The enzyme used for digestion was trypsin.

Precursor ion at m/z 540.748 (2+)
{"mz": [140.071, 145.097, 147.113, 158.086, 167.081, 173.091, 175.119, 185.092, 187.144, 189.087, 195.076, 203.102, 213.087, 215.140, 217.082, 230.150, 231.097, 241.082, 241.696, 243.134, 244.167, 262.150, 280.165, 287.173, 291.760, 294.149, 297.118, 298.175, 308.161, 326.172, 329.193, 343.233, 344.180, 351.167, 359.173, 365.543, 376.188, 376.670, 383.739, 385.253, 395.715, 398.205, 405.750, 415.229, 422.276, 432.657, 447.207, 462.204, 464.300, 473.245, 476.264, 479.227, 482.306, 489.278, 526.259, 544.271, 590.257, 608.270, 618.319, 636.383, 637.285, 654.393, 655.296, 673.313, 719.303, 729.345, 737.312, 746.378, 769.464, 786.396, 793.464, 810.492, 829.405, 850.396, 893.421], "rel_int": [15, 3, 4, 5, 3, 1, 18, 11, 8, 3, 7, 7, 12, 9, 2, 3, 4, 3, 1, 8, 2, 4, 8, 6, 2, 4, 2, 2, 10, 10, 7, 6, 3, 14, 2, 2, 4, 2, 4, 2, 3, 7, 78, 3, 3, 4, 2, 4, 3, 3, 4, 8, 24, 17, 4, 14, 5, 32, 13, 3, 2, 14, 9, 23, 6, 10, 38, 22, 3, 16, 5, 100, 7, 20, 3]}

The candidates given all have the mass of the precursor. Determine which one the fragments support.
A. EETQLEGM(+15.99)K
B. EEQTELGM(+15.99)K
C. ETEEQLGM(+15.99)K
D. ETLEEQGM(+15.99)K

Answer: D, ETLEEQGM(+15.99)K. In terms of matched b and y ions, the counts are 3 for A, 3 for B, 5 for C and 9 for D.

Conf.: 99%
Annotation: 147.113 (y1); 203.102 (a2); 213.087 (b2-H2O); 230.150 (y2-CH4SO); 231.097 (b2); 287.173 (y3-CH4SO); 294.149 (y2); 326.172 (b3-H2O); 344.180 (b3); 351.167 (y3); 415.229 (y4-CH4SO); 462.204 (y4-NH3); 479.227 (y4); 544.271 (y5-CH4SO); 590.257 (y5-H2O); 608.270 (y5); 673.313 (y6-CH4SO); 719.303 (y6-H2O); 737.312 (y6); 786.396 (y7-CH4SO); 850.396 (y7)